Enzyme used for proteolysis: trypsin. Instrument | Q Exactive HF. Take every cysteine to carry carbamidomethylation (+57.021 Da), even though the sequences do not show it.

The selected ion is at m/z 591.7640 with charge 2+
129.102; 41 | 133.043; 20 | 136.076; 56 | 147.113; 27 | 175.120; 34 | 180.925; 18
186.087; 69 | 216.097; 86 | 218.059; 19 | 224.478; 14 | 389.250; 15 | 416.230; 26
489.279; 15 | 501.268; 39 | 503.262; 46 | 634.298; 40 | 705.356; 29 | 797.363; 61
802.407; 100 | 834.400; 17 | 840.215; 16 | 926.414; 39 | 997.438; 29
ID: ANAEYMSPSGR (0.99)
Monoisotopic mass: 1181.5135 Da; Error: -0.1 ppm; Share of listed intensity explained: 47%; Stretches of unproven order: A1-N2, P8-G10
Assignments: 136.076 (Y immonium), 175.120 (y1), 186.087 (b2), 416.230 (y4), 503.262 (y5), 634.298 (y6), 797.363 (y7), 926.414 (y8), 997.438 (y9)